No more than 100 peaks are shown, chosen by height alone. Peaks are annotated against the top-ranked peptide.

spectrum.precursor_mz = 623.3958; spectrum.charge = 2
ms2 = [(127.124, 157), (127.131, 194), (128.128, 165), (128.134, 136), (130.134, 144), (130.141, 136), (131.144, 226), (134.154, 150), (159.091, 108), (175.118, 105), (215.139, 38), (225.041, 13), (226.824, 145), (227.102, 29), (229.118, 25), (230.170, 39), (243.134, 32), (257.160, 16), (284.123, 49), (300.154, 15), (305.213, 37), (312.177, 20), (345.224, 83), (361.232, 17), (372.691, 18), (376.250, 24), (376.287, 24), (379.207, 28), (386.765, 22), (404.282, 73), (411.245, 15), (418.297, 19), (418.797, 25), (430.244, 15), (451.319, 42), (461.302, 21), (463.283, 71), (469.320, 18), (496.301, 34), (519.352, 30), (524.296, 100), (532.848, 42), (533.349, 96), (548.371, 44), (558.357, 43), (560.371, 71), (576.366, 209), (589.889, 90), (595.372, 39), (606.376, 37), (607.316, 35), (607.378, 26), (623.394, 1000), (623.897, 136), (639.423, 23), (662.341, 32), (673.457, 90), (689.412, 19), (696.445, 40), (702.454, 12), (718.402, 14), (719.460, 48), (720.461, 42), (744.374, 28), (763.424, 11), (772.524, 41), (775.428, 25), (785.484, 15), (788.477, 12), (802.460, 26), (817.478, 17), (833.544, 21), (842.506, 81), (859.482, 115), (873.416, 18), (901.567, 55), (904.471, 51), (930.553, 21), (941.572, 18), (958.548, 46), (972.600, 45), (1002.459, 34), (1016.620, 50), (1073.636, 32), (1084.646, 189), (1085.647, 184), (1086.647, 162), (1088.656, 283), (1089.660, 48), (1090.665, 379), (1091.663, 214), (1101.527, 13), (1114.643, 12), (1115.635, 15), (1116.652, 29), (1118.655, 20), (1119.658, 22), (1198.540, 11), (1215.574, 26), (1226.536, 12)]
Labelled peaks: 175.12 is y1 +R, 345.22 is y3 +AV, 785.48 is y7, 842.51 is y8 +G, 404.28 is b1 +(+304.21)-V, 461.30 is b2 +G, 560.37 is b3 +V, 673.46 is b4 +I, 772.52 is b5 +V, 901.57 is b6 +E, 972.60 is b7 +A, 257.16 is y2-NH3, 376.29 is a1, 623.39 is parent++, 305.21 is intact tag, 127.12 is reporter, 127.13 is reporter, 128.13 is reporter, 128.13 is reporter, 130.13 is reporter, 130.14 is reporter, 131.14 is reporter, 134.15 is reporter, 623.90 is parent++ iso1
Proposed peptide: (+304.21)-VGVIVEAVR (very strong, 99%)
Calculated monoisotopic mass: 1244.7777 Da
Intensity explained: 44%
Cleavages seen: 8 of 8
Neutral mass: 1244.777 Da
Probable second peptide in the scan: (+304.21)-K(+304.21)VTQLVNVEEHVEGFR, charge 4, m/z 623.86; its peaks: 379.21 is y3, 607.32 is y5, 744.37 is y6, 873.42 is y7, 1002.46 is y8, 1101.53 is y9, 1215.57 is y10

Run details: Cleavage enzyme: trypsin. Instrument of acquisition: Orbitrap Fusion Lumos.